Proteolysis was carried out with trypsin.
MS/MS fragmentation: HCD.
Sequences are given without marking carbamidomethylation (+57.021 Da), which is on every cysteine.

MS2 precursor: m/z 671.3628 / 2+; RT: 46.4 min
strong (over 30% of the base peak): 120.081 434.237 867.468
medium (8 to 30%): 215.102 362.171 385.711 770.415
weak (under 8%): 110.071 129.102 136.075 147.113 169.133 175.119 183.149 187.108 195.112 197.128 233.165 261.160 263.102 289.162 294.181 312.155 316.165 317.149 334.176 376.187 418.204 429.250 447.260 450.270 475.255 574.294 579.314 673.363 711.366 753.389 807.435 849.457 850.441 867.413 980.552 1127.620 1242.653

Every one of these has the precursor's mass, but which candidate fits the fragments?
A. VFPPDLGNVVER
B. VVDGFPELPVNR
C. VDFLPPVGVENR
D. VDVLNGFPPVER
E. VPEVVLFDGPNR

Choice C, VDFLPPVGVENR.

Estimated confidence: high
Assignments:
- 120.081: immonium F
- 169.133: internal PV-CO
- 175.119: y1
- 187.108: a2
- 195.112: internal PP
- 197.128: internal PV
- 215.102: b2
- 233.165: internal FL-CO
- 261.160: internal FL
- 263.102: internal DF
- 289.162: y2
- 294.181: internal PPV
- 334.176: a3
- 362.171: b3
- 376.187: internal DFL
- 385.711: y7(2+)
- 418.204: y3
- 434.237: y8(2+)
- 447.260: a4
- 450.270: internal PPVGV
- 475.255: b4
- 574.294: y5
- 579.314: internal PPVGVE
- 673.363: y6
- 753.389: y7-NH3
- 770.415: y7
- 807.435: b8-H2O
- 849.457: y8-H2O
- 850.441: y8-NH3
- 867.468: y8
- 980.552: y9
- 1127.620: y10
- 1242.653: y11